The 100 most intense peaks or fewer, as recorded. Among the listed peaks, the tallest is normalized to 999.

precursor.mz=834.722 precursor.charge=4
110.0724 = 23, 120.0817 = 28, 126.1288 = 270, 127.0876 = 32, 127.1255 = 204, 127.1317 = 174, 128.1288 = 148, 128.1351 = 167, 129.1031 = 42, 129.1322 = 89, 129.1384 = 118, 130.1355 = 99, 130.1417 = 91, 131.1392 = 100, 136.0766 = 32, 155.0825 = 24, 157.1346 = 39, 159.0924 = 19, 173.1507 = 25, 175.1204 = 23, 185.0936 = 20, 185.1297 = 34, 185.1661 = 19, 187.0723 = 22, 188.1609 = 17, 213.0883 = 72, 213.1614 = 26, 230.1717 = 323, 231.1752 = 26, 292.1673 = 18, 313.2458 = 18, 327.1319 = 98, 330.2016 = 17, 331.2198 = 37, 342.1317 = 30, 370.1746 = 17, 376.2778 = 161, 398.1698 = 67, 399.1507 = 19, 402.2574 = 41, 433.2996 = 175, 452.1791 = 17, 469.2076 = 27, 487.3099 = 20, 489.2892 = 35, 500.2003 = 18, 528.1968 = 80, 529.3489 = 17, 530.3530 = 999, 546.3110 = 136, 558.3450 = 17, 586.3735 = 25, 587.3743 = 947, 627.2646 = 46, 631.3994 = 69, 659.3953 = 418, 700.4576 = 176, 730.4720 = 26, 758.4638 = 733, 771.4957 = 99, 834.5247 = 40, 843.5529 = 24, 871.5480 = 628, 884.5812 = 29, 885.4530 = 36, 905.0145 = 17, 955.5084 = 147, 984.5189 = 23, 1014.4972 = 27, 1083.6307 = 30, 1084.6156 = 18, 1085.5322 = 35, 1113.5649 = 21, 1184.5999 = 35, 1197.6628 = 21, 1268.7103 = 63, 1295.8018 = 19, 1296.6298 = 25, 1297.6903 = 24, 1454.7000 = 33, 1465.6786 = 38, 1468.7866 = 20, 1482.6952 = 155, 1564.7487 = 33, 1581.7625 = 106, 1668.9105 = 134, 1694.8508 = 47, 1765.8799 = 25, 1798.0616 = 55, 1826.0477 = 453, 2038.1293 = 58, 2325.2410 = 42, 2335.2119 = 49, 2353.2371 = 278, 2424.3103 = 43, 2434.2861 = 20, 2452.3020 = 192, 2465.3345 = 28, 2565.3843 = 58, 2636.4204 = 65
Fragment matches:
m/z 376.2778: y1 +K[+229.1629]
m/z 433.2996: y2 +G
m/z 530.3530: y3 +P
m/z 587.3743: y4 +G
m/z 700.4576: y5 +I
m/z 771.4957: y6 +A
m/z 884.5812: y7 +L
m/z 2465.3345: y20
m/z 331.2198: b1 +[+229.1629]-T
m/z 402.2574: b2 +A
m/z 489.2892: b3 +S
m/z 546.3110: b4 +G
m/z 659.3953: b5 +I
m/z 758.4638: b6 +V
m/z 871.5480: b7 +I
m/z 1083.6307: b9 +PD
m/z 1197.6628: b10 +N
m/z 1268.7103: b11 +A
m/z 1468.7866: b13 +AE
m/z 1826.0477: b14 +K[+229.1629]
m/z 2038.1293: b16 +PD
m/z 2353.2371: b19 +Q[+0.9840]GE
m/z 2452.3020: b20 +V
m/z 2565.3843: b21 +L
m/z 2636.4204: b22 +A
m/z 905.0145: b14-NH3++
m/z 2335.2119: b19-H2O
m/z 2434.2861: b20-H2O
m/z 631.3994: a5
m/z 730.4720: a6
m/z 843.5529: a7
m/z 1798.0616: a14
m/z 2325.2410: a19
m/z 2424.3103: a20
m/z 127.0876: internal GP-CO
m/z 155.0825: internal GP
m/z 157.1346: internal LA-CO
m/z 185.0936: internal PD-CO
m/z 185.1297: internal LA
m/z 185.1661: internal IV-CO
m/z 187.0723: internal Q[+0.9840]G
m/z 213.0883: internal PD
m/z 213.1614: internal IV
m/z 327.1319: internal PDN
m/z 342.1317: internal PDQ[+0.9840]
m/z 398.1698: internal PDNA
m/z 399.1507: internal PDQ[+0.9840]G
m/z 469.2076: internal PDNAA
m/z 487.3099: internal EK[+229.1629]
m/z 528.1968: internal PDQ[+0.9840]GE
m/z 558.3450: internal AEK[+229.1629]
m/z 627.2646: internal PDQ[+0.9840]GEV
m/z 230.1717: whole tag
m/z 126.1288: tag reporter
m/z 127.1255: tag reporter
m/z 127.1317: tag reporter
m/z 128.1288: tag reporter
m/z 128.1351: tag reporter
m/z 129.1322: tag reporter
m/z 129.1384: tag reporter
m/z 130.1355: tag reporter
m/z 130.1417: tag reporter
m/z 131.1392: tag reporter
m/z 231.1752: whole tag isotope
Peptide call: [+229.1629]-TASGIVIPDNAAEK[+229.1629]PDQ[+0.9840]GEVLAIGPGK[+229.1629]
ID confidence: 95%
Next best: none
PTMs: a TMT 6/10/11-plex tag on the N-terminus, a TMT 6/10/11-plex tag on K14, deamidation on Q17 and a TMT 6/10/11-plex tag on K27
Formula: C139[13C]12H250N33[15N]3O47
Theoretical neutral mass: 3334.8593 Da
Explained intensity: 86%
Backbone bonds with an ion: 21 of 26
Protein: Co-chaperonin GroES (groES, Q0KDR8)
Species: Cupriavidus necator
Observed mass: 3334.859 Da

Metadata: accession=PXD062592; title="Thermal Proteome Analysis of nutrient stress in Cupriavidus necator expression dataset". Sample organism: Cupriavidus necator H16. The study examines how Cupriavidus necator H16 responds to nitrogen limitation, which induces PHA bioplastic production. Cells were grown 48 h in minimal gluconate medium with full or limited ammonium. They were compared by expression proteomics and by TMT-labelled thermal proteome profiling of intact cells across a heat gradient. Experimental condition: strain: H16; material: cells. The peptides result from digestion with trypsin. Instrument = Q Exactive. Peaks come from MaxQuant's processed lists, in which most multiply charged fragments are given as 1+.